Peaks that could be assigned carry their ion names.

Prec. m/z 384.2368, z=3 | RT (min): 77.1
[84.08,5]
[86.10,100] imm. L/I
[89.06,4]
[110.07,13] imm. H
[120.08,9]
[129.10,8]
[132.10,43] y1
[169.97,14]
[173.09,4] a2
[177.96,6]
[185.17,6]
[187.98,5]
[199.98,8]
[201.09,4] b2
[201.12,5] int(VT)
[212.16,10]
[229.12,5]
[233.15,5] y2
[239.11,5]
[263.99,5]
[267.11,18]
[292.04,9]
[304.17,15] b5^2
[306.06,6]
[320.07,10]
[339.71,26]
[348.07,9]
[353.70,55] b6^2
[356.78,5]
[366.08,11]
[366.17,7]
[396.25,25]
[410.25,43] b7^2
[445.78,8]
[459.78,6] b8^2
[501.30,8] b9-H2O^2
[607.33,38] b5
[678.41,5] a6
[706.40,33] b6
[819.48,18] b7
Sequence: AEIRHVLVTL
Conf.: 0.99
Calculated monoisotopic mass: 1149.6870 Da | Precursor mass error: +1.4 ppm | Share of listed intensity explained: 64% | Backbone bonds with an ion: 6 of 9 | From protein: Myosin light polypeptide 6 (MYL6, P60660) | Location: 107-116 | Protein's organism: Homo sapiens

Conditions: The sample derives from Homo sapiens. Sample details: strain: HAP1; material: cultured cells; extract: HLA class I immunopeptides (W6/32 immunoprecipitation). The experiment did not involve protease digestion of the sample. The fragmentation method was HCD, and the measurements were made on Q Exactive HF.